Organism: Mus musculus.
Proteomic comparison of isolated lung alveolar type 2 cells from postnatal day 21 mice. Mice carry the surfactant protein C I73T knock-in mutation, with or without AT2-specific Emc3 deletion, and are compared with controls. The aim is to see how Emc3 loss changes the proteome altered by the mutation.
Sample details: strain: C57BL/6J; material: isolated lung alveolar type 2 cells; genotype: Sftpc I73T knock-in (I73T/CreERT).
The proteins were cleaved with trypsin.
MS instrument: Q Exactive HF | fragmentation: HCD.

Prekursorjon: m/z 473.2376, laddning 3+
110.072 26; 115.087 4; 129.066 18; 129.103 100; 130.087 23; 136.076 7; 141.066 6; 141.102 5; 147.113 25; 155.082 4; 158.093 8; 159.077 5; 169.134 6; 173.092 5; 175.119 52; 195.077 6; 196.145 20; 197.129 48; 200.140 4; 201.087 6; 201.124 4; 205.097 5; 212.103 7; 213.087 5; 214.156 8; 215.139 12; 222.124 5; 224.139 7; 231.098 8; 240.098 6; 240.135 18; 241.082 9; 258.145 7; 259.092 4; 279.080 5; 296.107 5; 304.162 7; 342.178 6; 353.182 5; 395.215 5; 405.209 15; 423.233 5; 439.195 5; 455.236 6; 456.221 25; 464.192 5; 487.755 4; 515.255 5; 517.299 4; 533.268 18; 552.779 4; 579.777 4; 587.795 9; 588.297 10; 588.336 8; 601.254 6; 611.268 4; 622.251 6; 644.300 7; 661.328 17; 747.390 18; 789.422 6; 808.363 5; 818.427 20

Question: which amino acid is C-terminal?
R, that is, arginine.

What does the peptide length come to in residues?
11 amino acid residues.

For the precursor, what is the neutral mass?
Neutral mass = 3 × (m/z − 1.00728) = 1416.691 Da.

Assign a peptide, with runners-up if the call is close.
QIEEEKQQTER, 99%

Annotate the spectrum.
  175.119 y1
  304.162 y2
  405.209 y3
  533.268 y4
  661.328 y5
  789.422 y6
  395.215 y6++
  158.093 y1-NH3
  515.255 y4-H2O
  644.300 y5-NH3
  579.777 y9-H2O++
  224.139 b2-H2O
  353.182 b3-H2O
  611.268 b5-H2O
  214.156 a2

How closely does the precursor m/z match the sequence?
Theory gives m/z 473.2354; the error is then +4.6 ppm.